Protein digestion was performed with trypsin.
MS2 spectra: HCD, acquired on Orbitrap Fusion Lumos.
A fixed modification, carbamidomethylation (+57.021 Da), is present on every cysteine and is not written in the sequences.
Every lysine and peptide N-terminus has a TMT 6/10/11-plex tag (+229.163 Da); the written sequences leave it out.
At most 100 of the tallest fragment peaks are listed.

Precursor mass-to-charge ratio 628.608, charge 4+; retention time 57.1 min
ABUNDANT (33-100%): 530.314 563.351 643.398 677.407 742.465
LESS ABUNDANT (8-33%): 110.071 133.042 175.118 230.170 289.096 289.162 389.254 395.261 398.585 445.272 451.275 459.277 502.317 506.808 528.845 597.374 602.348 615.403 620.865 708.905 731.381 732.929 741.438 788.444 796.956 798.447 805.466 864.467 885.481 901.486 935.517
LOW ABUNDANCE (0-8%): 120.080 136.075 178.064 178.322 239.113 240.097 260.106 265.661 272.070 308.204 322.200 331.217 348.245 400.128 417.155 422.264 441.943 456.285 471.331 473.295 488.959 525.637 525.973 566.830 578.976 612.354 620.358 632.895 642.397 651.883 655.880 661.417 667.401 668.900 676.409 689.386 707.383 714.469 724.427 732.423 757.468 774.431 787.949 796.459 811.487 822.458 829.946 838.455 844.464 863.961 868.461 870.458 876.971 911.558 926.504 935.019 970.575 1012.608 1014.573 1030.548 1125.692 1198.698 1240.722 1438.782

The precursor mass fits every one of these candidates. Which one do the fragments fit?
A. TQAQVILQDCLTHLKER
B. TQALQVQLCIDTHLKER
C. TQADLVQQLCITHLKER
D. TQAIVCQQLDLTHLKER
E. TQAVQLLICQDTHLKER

Candidate D: TQAIVCQQLDLTHLKER.

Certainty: near certain, 99%
Interpreted peaks:
110.071: imm. H
133.042: imm. C(cam)
175.118: y1
230.170: intact tag
239.113: internal TH
260.106: internal VC
289.096: internal CQ
331.217: b1
417.155: internal CQQ
456.285: y5++
459.277: b2
502.317: a3
506.808: y6++
530.314: b3
563.351: y7++
612.354: y8-NH3++
615.403: a4
620.865: y8++
643.398: b4
661.417: y3
668.900: y9-NH3++
677.407: y9++
714.469: a5
732.423: y10-H2O++
732.929: y10-NH3++
741.438: y10++
742.465: b5
757.468: y4-NH3
796.459: y11-H2O++
796.956: y11-NH3++
805.466: y11++
876.971: y12-NH3++
885.481: y12++
911.558: y5
926.504: y13-NH3++
935.019: y13++
935.517: y13++ M+1
1012.608: y6
1030.548: b7
1125.692: y7
1240.722: y8